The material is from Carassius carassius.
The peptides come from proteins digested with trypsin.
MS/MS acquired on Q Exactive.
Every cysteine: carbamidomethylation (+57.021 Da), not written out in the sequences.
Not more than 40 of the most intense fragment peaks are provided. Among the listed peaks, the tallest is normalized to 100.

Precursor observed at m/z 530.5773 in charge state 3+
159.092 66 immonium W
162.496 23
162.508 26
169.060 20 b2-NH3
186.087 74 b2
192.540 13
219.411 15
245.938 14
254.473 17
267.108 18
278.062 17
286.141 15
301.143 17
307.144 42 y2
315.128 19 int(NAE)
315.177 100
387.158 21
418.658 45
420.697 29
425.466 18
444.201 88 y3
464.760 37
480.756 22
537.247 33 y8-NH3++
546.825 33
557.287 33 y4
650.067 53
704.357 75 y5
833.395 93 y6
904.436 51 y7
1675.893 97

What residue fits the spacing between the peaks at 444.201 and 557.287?
Between the peaks lies a gap of 113.086, matching leucine or isoleucine (L/I), for which the residue mass is 113.084.

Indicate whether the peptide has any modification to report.
Nope.

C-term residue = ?
Lysine [K].

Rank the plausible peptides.
* NANAEWAEFLHCK: 0.99

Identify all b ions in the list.
b2.

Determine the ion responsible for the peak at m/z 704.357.
The identity of the m/z 704.357 peak is y5: the last 5 residues (FLHCK), charge 1+.

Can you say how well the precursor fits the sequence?
m/z (calc) = 530.5770; error = +0.5 ppm.

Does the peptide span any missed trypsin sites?
None.